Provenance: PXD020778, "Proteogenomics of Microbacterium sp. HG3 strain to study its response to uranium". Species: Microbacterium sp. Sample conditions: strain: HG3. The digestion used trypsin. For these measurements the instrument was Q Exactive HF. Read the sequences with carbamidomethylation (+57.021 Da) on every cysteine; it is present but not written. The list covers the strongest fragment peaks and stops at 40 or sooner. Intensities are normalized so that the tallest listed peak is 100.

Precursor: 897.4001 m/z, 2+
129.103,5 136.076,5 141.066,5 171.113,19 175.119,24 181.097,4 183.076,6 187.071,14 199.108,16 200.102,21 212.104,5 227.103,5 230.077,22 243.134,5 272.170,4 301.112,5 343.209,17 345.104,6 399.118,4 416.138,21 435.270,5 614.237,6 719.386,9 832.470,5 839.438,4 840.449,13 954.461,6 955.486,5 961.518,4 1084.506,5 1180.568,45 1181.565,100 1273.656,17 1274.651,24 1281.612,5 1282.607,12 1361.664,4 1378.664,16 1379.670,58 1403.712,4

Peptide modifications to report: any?
Modifications to report: none.

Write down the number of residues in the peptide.
It contains 15 residues.

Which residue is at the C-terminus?
Arginine [R].

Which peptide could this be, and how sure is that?
ADNDPTPEDFQEFLR 0.99

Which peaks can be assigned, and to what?
175.119 is y1; 187.071 is b2; 301.112 is b3; 345.104 is DND internal; 399.118 is b4-17; 416.138 is b4; 435.270 is y3; 614.237 is b6; 839.438 is y6; 954.461 is y7; 1180.568 is y9; 1281.612 is y10; 1378.664 is y11